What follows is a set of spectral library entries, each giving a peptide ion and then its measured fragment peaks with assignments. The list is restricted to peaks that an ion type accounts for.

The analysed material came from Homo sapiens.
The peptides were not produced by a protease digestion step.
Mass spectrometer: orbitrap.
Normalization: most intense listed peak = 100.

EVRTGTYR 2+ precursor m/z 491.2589
136.076:11.8 = imm. Y
158.093:5.9 = y1-NH3+
175.119:14.9 = y1+
201.124:11.9 = a2+
211.108:3.2 = b2-H2O+
229.119:4.6 = b2+
321.157:3.2 = y2-NH3+
338.183:2.1 = y2+
368.195:1.5 = b3-NH3+
368.691:4.0 = y6-NH3++
385.220:2.4 = b3+
439.231:1.6 = y3+
496.252:10.3 = y4+
515.295:1.2 = a5+
543.290:1.6 = b5+
579.290:2.9 = y5-H2O+
580.275:1.4 = y5-NH3+
597.300:20.9 = y5+
616.343:3.2 = a6+
626.327:5.6 = b6-H2O+
644.338:8.5 = b6+
736.375:16.5 = y6-NH3+
753.401:3.0 = y6+
779.406:10.8 = a7+
789.391:1.5 = b7-H2O+
807.400:5.3 = b7+
835.443:4.1 = y7-NH3+
852.470:39.8 = y7+
981.511:100.0 = precursor+
Match confidence: very high

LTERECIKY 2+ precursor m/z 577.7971
136.076:31.4 = imm. Y
182.082:12.0 = y1+
187.145:5.2 = a2+
197.129:3.2 = b2-H2O+
215.140:3.3 = b2+
293.151:4.2 = y2-NH3+
310.177:9.6 = y2+
500.286:3.3 = b4+
601.332:3.1 = a5+
612.301:1.7 = b5-NH3+
629.329:5.5 = b5+
704.341:24.1 = a6+
714.328:2.6 = b6-H2O+
715.309:4.1 = b6-NH3+
732.336:54.3 = b6+
817.426:100.0 = a7+
845.421:31.1 = b7+
940.457:4.4 = y7+
973.518:13.9 = b8+
1041.506:20.2 = y8+
Match confidence: very high

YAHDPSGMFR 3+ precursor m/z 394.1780
120.081:41.8 = imm. F
136.076:100.0 = imm. Y
175.119:37.3 = y1+
181.109:11.2 = int(AH-CO)
185.093:2.7 = int(PS)
209.104:33.7 = int(AH)
253.094:46.1 = int(HD)
305.161:22.0 = y2-NH3+
322.188:44.4 = y2+
324.131:31.0 = int(AHD)
347.670:1.6 = y6++
354.157:3.8 = b3-H2O+
372.167:14.0 = b3+
436.202:2.4 = y3-NH3+
453.229:22.4 = y3+
469.184:3.7 = b4-H2O+
487.195:43.7 = b4+
493.222:5.3 = y4-NH3+
510.250:76.4 = y4+
579.274:3.8 = y5-H2O+
597.283:31.8 = y5+
676.325:12.2 = y6-H2O+
694.336:49.1 = y6+
710.295:1.9 = b7-H2O+
728.300:1.7 = b7+
791.357:1.5 = y7-H2O+
809.365:8.6 = y7+
Match confidence: very high